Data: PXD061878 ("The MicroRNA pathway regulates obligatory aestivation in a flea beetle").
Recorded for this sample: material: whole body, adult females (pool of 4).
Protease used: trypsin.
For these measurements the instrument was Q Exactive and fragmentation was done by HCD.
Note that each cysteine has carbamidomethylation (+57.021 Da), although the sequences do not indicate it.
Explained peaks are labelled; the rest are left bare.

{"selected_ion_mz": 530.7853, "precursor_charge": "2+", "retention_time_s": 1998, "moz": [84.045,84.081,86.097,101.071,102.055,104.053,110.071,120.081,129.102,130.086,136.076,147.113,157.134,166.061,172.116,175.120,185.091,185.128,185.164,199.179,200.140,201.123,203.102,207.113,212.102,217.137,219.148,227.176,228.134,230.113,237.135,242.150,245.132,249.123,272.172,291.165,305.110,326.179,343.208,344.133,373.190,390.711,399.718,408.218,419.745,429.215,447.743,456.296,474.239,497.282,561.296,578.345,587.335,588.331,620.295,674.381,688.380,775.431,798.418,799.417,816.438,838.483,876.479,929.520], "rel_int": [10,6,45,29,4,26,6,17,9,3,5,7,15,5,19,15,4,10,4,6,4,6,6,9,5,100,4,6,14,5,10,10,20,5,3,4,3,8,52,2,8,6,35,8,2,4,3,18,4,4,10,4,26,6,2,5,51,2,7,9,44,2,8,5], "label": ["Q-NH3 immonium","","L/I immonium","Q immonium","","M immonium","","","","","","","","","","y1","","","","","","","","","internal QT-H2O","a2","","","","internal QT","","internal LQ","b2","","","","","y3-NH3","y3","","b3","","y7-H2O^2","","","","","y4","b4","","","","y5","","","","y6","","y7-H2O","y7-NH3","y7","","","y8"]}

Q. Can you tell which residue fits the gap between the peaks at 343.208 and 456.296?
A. The gap is 113.088, which matches leucine or isoleucine (L/I), residue mass 113.084.

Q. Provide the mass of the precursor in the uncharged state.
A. Mass (neutral) 1059.556 Da, computed as (m/z − 1.00728) × 2.

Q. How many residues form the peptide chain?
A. It has 9 residues.

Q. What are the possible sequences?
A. MLQTMIPAR (firm)